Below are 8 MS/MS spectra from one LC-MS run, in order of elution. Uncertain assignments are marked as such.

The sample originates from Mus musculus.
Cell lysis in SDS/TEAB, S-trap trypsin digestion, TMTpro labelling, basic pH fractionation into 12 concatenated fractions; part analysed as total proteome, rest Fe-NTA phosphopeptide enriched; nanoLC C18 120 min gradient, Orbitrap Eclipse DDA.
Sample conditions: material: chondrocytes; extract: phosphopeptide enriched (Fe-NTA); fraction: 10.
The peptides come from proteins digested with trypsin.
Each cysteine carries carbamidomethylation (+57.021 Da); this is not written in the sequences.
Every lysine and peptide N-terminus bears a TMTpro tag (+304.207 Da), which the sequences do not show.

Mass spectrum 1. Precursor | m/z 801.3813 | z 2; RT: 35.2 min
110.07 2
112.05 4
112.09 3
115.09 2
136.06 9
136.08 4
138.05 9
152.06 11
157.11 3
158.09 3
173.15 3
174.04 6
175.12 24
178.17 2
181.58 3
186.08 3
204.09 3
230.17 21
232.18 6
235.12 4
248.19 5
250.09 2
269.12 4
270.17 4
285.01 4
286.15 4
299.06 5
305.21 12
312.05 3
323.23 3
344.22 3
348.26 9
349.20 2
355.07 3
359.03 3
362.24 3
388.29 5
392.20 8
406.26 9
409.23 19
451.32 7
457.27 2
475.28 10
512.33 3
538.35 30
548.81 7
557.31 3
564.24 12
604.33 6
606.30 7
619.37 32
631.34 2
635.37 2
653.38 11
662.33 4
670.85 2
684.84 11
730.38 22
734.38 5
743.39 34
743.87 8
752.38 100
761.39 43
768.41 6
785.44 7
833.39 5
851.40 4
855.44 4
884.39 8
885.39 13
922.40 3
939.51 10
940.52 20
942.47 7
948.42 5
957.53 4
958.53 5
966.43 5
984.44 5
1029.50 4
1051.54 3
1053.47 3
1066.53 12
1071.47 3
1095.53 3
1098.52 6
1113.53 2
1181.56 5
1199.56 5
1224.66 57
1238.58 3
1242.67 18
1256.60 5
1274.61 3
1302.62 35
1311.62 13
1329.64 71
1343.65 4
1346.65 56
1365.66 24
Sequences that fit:
#1 TS(ph)SSSDDSK | 0.95
Share of listed intensity explained: 12%
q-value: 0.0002
Peak identities: 451.32 y1 | 538.35 y2 | 653.38 y3 | 768.41 y4 | 855.44 y5 | 942.47 y6 | 1029.50 y7 | 406.26 b1 | 635.37 y3-H2O | 1098.52 y8-H3PO4 | 475.28 b2-H3PO4 | 851.40 b6-H3PO4 | 966.43 b7-H3PO4 | 1053.47 b8-H3PO4 | 305.21 tag ion

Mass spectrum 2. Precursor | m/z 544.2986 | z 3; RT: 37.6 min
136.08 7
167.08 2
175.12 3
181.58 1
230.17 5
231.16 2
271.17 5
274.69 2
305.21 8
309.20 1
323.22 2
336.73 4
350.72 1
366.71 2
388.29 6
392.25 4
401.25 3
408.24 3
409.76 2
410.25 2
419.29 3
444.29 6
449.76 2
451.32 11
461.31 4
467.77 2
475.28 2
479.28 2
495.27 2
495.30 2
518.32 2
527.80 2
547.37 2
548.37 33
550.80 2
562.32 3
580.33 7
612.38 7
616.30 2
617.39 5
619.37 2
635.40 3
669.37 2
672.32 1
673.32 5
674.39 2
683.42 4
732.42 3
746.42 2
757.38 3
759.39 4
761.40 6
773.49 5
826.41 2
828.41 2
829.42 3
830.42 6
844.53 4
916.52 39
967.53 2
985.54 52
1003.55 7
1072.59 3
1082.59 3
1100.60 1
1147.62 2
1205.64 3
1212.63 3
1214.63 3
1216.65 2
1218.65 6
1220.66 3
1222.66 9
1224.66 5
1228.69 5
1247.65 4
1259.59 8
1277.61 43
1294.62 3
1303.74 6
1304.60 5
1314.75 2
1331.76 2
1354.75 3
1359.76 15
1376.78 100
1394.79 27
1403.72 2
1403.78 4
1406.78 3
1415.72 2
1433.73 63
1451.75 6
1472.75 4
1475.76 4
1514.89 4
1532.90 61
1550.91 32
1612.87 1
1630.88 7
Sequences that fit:
#1 RPAATDS(ph)PK | 0.98
Share of listed intensity explained: 25%
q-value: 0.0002
Peak identities: 451.32 y1 | 548.37 y2 | 274.69 y2^2 | 461.31 b1 | 231.16 b1^2 | 350.72 b4^2 | 401.25 b5^2 | 916.52 b6 | 617.39 y3-H3PO4 | 309.20 y3-H3PO4^2 | 732.42 y4-H3PO4 | 366.71 y4-H3PO4^2 | 1072.59 y8-H3PO4 | 271.17 b2-NH3^2 | 612.38 b3-NH3 | 683.42 b4-NH3 | 449.76 b6-H2O^2 | 985.54 b7-H3PO4 | 1082.59 b8-H3PO4 | 1630.88 precursor | 305.21 tag ion

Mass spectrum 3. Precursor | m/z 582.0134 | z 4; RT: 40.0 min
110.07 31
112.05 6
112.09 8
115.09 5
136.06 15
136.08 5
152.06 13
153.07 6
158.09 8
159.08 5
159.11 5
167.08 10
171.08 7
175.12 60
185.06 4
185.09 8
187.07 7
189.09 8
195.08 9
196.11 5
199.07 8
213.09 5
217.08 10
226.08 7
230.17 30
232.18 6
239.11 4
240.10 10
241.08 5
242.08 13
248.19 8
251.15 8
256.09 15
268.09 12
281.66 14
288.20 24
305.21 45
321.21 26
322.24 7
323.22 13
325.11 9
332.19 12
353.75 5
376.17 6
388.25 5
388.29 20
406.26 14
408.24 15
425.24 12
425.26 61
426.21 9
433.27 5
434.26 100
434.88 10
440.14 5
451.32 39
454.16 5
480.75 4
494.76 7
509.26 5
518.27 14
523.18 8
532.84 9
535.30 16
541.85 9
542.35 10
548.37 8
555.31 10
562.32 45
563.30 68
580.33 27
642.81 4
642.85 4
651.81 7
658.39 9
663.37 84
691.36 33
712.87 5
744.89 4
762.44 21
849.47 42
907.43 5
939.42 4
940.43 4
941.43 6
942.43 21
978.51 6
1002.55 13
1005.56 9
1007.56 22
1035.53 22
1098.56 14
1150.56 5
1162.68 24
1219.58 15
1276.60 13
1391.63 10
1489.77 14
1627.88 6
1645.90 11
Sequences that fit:
#1 EEQTDTS(ph)DGESVTHHIR | 0.80
#2 EEQTDT(ph)SDGESVTHHIR | 0.15
The peaks do not settle the modification site.
Peak identities (top candidate): 175.12 y1 | 288.20 y2 | 425.26 y3 | 562.32 y4 | 281.66 y4^2 | 663.37 y5 | 332.19 y5^2 | 762.44 y6 | 849.47 y7 | 425.24 y7^2 | 978.51 y8 | 1035.53 y9 | 518.27 y9^2 | 1150.56 y10 | 434.26 b1 | 563.30 b2 | 691.36 b3 | 907.43 b5 | 158.09 y1-NH3 | 408.24 y3-NH3 | 480.75 y8-H2O^2 | 509.26 y9-H2O^2 | 1219.58 y11-H3PO4 | 406.26 a1 | 535.30 a2 | 159.08 internal GE-CO | 187.07 internal GE | 189.09 internal TD-CO | 199.07 internal TD-H2O | 217.08 internal TD | 239.11 internal TH | 251.15 internal HI | 376.17 internal THH | 110.07 imm H | 112.09 imm R-NH3 | 305.21 tag ion

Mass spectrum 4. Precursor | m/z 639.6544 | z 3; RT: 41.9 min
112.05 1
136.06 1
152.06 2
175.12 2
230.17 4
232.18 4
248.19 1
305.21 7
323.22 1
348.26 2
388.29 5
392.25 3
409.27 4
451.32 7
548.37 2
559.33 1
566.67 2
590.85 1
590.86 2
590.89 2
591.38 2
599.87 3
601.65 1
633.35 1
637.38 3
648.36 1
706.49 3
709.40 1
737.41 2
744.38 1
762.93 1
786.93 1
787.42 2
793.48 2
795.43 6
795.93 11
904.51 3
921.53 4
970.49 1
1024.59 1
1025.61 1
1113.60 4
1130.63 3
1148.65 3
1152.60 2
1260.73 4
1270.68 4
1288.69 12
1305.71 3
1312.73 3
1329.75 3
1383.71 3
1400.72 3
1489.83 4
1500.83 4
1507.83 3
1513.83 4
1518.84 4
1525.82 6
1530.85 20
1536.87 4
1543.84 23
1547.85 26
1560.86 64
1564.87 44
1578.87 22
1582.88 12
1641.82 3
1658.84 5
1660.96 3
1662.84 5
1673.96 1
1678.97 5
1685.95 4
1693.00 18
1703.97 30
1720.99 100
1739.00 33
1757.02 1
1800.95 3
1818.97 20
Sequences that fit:
#1 SS(ph)LS(ph)RERGEK | 0.80
#2 S(ph)SLS(ph)RERGEK | 0.05
#3 something unlisted | 0.15
The peaks do not settle the modification site.
Peak identities (top candidate): 451.32 y1 | 637.38 y3 | 793.48 y4 | 392.25 b1 | 904.51 y5-H2O | 1260.73 y8-H3PO4 | 305.21 tag ion

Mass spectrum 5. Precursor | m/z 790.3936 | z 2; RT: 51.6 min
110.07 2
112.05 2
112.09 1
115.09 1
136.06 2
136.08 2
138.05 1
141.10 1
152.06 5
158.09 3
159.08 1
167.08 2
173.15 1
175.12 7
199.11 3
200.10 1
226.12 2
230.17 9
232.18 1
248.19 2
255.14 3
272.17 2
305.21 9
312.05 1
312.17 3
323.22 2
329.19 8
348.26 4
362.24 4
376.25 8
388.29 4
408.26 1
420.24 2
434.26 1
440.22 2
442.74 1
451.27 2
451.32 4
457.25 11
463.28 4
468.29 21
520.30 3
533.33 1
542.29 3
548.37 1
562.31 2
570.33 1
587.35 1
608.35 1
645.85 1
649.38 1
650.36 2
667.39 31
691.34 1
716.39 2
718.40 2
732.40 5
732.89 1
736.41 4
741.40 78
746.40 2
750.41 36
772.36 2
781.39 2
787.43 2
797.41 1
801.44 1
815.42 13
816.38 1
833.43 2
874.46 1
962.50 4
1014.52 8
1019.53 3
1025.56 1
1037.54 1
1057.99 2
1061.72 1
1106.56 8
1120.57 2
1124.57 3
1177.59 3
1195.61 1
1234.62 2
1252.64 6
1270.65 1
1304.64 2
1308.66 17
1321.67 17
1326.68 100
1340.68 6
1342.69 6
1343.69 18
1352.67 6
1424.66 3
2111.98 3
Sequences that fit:
#1 ASGPES(ph)PLQGPR | 0.99
Share of listed intensity explained: 38%
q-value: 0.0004
Peak identities: 175.12 y1 | 272.17 y2 | 329.19 y3 | 457.25 y4 | 570.33 y5 | 667.39 y6 | 376.25 b1 | 463.28 b2 | 520.30 b3 | 746.40 b5 | 158.09 y1-NH3 | 255.14 y2-NH3 | 312.17 y3-NH3 | 440.22 y4-NH3 | 650.36 y6-NH3 | 736.41 y7-H3PO4 | 816.38 y7-H2O | 962.50 y9-H3PO4 | 1019.53 y10-H3PO4 | 1106.56 y11-H3PO4 | 815.42 b6-H3PO4 | 1025.56 b8-H3PO4 | 348.26 a1 | 718.40 a5 | 741.40 precursor-H3PO4^2 | 781.39 precursor-H2O^2 | 112.09 imm R-NH3 | 305.21 tag ion

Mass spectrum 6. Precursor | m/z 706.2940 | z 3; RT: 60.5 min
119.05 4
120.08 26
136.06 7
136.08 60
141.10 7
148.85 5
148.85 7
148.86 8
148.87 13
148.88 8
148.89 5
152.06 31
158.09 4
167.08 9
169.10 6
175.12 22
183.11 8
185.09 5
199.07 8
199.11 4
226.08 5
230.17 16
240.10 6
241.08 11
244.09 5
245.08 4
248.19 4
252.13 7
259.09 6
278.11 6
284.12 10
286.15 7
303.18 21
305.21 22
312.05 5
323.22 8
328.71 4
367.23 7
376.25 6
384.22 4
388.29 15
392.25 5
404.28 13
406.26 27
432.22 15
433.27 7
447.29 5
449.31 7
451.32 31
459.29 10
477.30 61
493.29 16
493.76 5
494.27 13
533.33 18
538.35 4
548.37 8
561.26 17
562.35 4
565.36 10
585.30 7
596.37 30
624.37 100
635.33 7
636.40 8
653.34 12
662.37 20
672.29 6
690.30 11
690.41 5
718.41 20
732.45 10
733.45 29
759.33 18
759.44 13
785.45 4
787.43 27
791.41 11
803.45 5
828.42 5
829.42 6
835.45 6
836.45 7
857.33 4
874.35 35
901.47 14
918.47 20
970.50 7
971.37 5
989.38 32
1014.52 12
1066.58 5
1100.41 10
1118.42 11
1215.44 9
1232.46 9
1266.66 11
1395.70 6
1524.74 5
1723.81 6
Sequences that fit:
#1 TAFYNEDDS(ph)EEEQR | 0.99
Share of listed intensity explained: 50%
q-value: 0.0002
Peak identities: 175.12 y1 | 303.18 y2 | 432.22 y3 | 561.26 y4 | 690.30 y5 | 406.26 b1 | 477.30 b2 | 624.37 b3 | 787.43 b4 | 901.47 b5 | 158.09 y1-NH3 | 286.15 y2-NH3 | 672.29 y5-H2O | 759.33 y6-H3PO4 | 874.35 y7-H3PO4 | 989.38 y8-H3PO4 | 1118.42 y9-H3PO4 | 1232.46 y10-H3PO4 | 459.29 b2-H2O | 449.31 a2 | 596.37 a3 | 759.44 a4 | 226.08 internal NE-H2O | 241.08 internal EE-H2O | 244.09 internal NE | 245.08 internal ED | 259.09 internal EE | 278.11 internal YN | 120.08 imm F | 136.08 imm Y | 305.21 tag ion

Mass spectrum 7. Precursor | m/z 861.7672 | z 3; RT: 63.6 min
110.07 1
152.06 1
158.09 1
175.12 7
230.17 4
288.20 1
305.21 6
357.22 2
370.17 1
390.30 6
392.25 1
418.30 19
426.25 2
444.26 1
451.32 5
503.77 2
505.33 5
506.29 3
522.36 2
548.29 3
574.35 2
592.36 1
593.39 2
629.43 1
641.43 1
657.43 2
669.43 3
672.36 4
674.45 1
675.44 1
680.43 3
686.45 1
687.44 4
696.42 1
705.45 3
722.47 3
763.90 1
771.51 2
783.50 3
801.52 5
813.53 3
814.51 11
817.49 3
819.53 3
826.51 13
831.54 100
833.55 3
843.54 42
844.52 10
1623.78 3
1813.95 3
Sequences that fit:
#1 SNPS(ph)PPSAAMGSAVQHSAAK | 0.85
#2 something unlisted | 0.15
Share of listed intensity explained: 13%
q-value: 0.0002
Peak identities: 451.32 y1 | 522.36 y2 | 593.39 y3 | 680.43 y4 | 817.49 y5 | 1813.95 y16 | 392.25 b1 | 506.29 b2 | 505.33 y2-NH3 | 672.36 b4-H3PO4 | 110.07 imm H | 305.21 tag ion

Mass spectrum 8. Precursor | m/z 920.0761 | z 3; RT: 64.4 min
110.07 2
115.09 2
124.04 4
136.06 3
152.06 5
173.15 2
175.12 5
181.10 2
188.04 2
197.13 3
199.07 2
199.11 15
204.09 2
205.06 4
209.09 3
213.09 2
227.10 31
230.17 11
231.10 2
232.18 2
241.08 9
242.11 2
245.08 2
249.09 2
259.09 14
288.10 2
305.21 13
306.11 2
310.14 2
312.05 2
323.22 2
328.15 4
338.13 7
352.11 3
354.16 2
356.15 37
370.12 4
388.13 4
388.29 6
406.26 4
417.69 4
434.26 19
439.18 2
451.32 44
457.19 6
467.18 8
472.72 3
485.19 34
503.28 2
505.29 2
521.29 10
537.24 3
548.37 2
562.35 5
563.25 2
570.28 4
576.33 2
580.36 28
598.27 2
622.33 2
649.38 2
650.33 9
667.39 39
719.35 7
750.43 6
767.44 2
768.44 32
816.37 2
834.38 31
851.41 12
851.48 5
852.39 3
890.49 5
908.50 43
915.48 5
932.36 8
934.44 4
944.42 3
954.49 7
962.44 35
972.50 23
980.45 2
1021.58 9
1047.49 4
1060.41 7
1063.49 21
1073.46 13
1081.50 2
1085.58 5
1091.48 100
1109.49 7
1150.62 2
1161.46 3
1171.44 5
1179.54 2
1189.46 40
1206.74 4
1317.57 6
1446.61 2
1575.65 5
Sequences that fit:
#1 ESES(ph)DQEPEEEIGM(ox)TSEK | 0.99
Share of listed intensity explained: 79%
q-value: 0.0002
Peak identities: 451.32 y1 | 580.36 y2 | 667.39 y3 | 768.44 y4 | 915.48 y5 | 972.50 y6 | 1085.58 y7 | 434.26 b1 | 521.29 b2 | 650.33 b3 | 932.36 b5 | 1060.41 b6 | 1189.46 b7 | 562.35 y2-H2O | 649.38 y3-H2O | 750.43 y4-H2O | 851.48 y5-CH4SO | 908.50 y6-CH4SO | 954.49 y6-H2O | 1021.58 y7-CH4SO | 1150.62 y8-CH4SO | 503.28 b2-H2O | 719.35 b4-H3PO4 | 834.38 b5-H3PO4 | 962.44 b6-H3PO4 | 1091.48 b7-H3PO4 | 1171.44 b7-H2O | 1317.57 b9-H3PO4 | 1446.61 b10-H3PO4 | 1575.65 b11-H3PO4 | 406.26 a1 | 622.33 a3 | 1161.46 a7 | 199.11 internal EP-CO | 205.06 internal GM(ox) | 209.09 internal EP-H2O | 227.10 internal EP | 231.10 internal EE-CO | 241.08 internal EE-H2O | 249.09 internal M(ox)T | 259.09 internal EE | 288.10 internal GM(ox)T-H2O | 306.11 internal GM(ox)T | 338.13 internal EPE-H2O | 356.15 internal EPE | 370.12 internal EEE-H2O | 388.13 internal EEE | 485.19 internal EPEE | 598.27 internal PEEEI | 305.21 tag ion